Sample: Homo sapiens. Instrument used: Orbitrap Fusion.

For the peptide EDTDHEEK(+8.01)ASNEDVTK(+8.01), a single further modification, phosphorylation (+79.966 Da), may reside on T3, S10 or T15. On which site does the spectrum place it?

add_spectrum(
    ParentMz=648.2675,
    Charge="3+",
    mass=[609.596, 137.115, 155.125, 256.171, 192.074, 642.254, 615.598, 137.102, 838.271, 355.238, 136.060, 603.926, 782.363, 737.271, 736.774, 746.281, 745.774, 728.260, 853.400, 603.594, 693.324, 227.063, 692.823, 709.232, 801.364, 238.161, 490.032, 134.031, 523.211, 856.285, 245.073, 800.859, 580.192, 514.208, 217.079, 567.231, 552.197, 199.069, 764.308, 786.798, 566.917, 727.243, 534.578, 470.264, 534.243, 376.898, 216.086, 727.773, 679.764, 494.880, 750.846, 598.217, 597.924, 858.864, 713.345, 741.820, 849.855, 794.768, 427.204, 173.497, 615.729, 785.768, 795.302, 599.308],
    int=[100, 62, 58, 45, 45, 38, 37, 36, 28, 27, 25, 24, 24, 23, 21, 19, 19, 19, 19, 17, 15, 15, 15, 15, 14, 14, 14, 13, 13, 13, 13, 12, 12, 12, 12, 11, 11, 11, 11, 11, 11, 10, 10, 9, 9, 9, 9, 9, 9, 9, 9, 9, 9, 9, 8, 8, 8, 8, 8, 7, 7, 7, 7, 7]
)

The modification lies on S10, hence EDTDHEEK(+8.01)AS(+79.97)NEDVTK(+8.01). S10 fits y2 at 256.171, y3 at 355.238 and y4 at 470.264; the alternative, T15, fails to. When tested against b6 at 727.243, y12²⁺ at 741.820 and b7 at 856.285, the placement at S10 holds and the placement at T3 does not.

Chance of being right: 99%
Labelled peaks: y1-H2O = 137.115 | y1 = 155.125 | a2 = 217.079 | b2-H2O = 227.063 | y2-H2O = 238.161 | b2 = 245.073 | y2 = 256.171 | y3 = 355.238 | y8-H3PO4²⁺ = 427.204 | y4 = 470.264 | b9-H2O²⁺ = 523.211 | b5-H2O = 580.192 | y5 = 599.308 | prec-H3PO4³⁺ = 615.598 | prec-H2O³⁺ = 642.254 | y12-H3PO4²⁺ = 692.823 | y12-H3PO4²⁺+i = 693.324 | b6-H2O = 709.232 | y6 = 713.345 | b6 = 727.243 | b12-H2O²⁺ = 728.260 | y12²⁺ = 741.820 | b13-H3PO4²⁺ = 745.774 | b13-H3PO4²⁺+i = 746.281 | y7-H3PO4 = 782.363 | b13-H2O²⁺ = 785.768 | b13²⁺ = 794.768 | y14-H3PO4²⁺ = 800.859 | y14-H3PO4²⁺+i = 801.364 | b7-H2O = 838.271 | y14²⁺ = 849.855 | y8-H3PO4 = 853.400 | b7 = 856.285